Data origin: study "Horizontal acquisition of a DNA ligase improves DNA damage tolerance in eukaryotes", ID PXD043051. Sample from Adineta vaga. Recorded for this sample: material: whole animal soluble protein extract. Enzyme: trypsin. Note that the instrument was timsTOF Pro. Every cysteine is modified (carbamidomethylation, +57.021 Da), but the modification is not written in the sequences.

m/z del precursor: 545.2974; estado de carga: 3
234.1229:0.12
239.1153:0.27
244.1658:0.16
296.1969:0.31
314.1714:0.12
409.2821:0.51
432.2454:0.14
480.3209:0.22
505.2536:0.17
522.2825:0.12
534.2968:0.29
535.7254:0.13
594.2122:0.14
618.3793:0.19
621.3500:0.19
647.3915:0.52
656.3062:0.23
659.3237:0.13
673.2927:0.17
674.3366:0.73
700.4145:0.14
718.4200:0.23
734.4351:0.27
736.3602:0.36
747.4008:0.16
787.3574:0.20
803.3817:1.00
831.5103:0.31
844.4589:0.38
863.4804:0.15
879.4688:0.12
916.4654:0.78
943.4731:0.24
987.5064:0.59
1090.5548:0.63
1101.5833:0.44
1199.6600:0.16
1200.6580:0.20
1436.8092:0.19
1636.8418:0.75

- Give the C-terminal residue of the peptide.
  Arginine, symbol R.

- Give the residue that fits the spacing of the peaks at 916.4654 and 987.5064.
  The step is 71.0410; alanine (A) has residue mass 71.0371 and matches it.

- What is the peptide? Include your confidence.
  THPVVLALEQYAHR
Match confidence: 99%

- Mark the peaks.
  b2	239.1153
PVV internal	296.1969
ALE internal	314.1714
PVVL internal	409.2821
PVVLA internal	480.3209
b5	534.2968
b6	647.3915
y5	674.3366
b7-H2O	700.4145
b7	718.4200
y6	803.3817
b8	831.5103
y7	916.4654
y8	987.5064
y10	1199.6600
y10 iso1	1200.6580

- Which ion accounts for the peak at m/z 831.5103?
  The peak at m/z 831.5103 belongs to b8, i.e. the first 8 residues (THPVVLAL), charge 1+.

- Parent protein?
  BOS complex subunit NCLN (EDS130_LOCUS7806, A0A814F742, Adineta ricciae), residues 480 to 493; it is shared, with other genes numbering 2.